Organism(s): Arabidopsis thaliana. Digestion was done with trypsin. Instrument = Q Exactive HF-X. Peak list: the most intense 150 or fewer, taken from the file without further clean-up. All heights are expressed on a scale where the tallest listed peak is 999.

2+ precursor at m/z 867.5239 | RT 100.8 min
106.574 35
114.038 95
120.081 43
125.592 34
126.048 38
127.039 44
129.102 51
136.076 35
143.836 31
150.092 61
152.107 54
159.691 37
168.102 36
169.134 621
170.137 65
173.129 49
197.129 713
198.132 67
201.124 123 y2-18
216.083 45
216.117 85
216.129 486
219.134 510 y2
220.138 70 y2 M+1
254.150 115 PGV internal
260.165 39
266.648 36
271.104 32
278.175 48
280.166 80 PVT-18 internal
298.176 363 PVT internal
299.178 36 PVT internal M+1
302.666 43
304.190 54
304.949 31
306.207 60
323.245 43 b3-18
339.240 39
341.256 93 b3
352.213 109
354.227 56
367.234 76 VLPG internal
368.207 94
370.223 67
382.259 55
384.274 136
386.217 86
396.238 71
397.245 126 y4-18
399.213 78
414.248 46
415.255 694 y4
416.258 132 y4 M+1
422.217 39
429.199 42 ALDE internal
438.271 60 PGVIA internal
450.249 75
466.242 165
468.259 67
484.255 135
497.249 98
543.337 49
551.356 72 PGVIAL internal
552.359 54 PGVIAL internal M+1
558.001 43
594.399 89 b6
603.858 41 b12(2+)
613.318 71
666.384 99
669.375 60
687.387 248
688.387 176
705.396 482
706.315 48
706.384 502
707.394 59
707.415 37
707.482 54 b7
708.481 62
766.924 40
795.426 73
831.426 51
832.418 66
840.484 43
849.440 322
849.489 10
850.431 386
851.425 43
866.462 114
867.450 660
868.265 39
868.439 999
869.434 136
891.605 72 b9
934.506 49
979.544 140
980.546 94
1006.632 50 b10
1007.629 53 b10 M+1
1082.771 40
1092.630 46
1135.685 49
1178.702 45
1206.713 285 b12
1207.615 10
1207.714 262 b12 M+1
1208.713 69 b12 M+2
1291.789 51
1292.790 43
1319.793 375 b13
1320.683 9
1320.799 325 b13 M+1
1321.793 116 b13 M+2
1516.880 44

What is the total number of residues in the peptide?
The peptide has 17 residues.

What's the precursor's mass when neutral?
Using (m/z − 1.00728) × 2, the mass is 1733.033 Da.

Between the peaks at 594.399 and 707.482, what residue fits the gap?
Subtraction gives 113.083, which matches the residue mass of leucine or isoleucine (L/I) (113.084).

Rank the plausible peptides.
KVLPGVIALDEAIPVTV [near certain, 99%]

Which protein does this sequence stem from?
Phosphoglycerate kinase 1, chloroplastic (PGK1, Q9LD57), residues 465 to 481.

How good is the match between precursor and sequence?
By calculation the m/z is 867.5242, which means an error of -0.4 ppm.